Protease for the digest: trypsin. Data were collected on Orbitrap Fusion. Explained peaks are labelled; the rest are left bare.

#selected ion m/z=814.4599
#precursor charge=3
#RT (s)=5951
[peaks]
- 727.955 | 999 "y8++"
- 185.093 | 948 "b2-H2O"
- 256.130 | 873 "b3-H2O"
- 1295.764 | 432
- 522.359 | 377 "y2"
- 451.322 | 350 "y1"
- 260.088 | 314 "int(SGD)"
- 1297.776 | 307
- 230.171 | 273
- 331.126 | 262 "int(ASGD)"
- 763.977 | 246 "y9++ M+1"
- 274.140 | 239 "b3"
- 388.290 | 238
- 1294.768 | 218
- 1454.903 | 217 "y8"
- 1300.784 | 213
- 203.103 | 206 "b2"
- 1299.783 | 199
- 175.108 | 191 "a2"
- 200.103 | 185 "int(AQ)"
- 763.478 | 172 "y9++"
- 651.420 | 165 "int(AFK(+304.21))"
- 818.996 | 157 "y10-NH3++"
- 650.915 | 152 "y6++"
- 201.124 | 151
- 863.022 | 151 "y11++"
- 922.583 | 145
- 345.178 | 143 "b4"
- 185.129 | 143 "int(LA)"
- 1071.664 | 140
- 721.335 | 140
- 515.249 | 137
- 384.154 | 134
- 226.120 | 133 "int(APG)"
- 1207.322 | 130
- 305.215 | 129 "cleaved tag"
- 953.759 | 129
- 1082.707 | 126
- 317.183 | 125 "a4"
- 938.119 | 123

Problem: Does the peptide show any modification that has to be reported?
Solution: Yes, it bears a TMTpro tag on K16 and a TMTpro tag on K19.

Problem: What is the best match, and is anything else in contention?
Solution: {"TTAASGDLAQAPGAFK(+304.21)QAK(+304.21)": "confident, 99%"}